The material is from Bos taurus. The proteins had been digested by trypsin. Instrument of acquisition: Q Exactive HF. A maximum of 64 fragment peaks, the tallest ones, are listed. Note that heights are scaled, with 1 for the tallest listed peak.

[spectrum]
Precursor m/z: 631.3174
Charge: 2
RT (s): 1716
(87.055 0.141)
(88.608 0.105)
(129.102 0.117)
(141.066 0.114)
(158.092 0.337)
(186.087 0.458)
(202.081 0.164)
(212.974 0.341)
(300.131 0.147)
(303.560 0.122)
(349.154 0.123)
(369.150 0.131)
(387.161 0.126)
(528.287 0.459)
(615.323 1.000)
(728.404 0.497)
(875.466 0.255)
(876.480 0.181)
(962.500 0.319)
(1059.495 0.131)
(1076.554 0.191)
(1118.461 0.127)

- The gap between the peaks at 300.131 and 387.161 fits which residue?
  Between the peaks lies a gap of 87.030, matching serine (S), for which the residue mass is 87.032.

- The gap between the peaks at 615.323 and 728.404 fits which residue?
  The separation is 113.081, consistent with leucine or isoleucine (L/I) at residue mass 113.084.

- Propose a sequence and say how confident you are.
  NANSFISPQQR (confidence 99%)

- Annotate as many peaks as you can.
  a1 87.055 | a2 158.092 | b2 186.087 | internal-NS 202.081 | b3 300.131 | b4-H2O 369.150 | b4 387.161 | y4 528.287 | y5 615.323 | y6 728.404 | y7 875.466 | y8 962.500 | y9 1076.554

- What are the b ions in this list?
  b2, b3 and b4.

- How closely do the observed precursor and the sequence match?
  Calculated m/z 631.3178 implies an error of -0.7 ppm.

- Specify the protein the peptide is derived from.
  Matrix Gla protein (MGP, P07507), residues 39 to 49.